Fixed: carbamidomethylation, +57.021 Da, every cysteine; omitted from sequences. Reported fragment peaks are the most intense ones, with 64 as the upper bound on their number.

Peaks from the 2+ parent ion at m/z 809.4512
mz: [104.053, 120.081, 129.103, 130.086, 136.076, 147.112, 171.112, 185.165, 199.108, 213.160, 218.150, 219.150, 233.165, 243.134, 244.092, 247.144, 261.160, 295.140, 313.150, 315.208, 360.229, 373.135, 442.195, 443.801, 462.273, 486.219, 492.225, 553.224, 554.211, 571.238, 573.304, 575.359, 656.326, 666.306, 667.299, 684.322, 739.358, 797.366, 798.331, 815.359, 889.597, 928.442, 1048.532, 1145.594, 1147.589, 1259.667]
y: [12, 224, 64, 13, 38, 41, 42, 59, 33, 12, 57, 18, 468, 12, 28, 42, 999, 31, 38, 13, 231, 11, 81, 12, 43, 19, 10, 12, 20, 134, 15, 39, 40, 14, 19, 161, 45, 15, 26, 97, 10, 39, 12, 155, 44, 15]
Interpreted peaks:
mz,ion
147.112,y1 +K
218.150,y2 +A
462.273,y4 +MI
575.359,y5 +L
1048.532,y9
1145.594,y10 +P
573.304,y10(2+)
261.160,b2 +IF
360.229,b3 +V
129.103,y1-H2O
130.086,y1-NH3
233.165,a2
171.112,internal PT-CO
185.165,internal VI-CO
199.108,internal PT
213.160,internal VI
219.150,internal FV-CO
243.134,internal EL
244.092,internal NE
247.144,internal FV
295.140,internal PTN-H2O
313.150,internal PTN
373.135,internal NEE
442.195,internal PTNE
486.219,internal NEEL
571.238,internal PTNEE
684.322,internal PTNEEL
104.053,immonium M
120.081,immonium F
Top hit: IFVIPTNEELMIAK (firm)
Chemical formula: C75H124N16O21S | Intensity explained: 87% | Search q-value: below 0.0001 | Source protein: Acetate kinase (ackA, A0A0B7H073) | Position in protein: 376-389 | Neutral mass: 1616.888 Da | Order not shown by the fragments: I1-F2, T6-E9, M11-I12

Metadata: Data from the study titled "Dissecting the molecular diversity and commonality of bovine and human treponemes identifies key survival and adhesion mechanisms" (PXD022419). Experimental condition: material: cell pellet. Proteins were digested with trypsin. Which instrument? Q Exactive.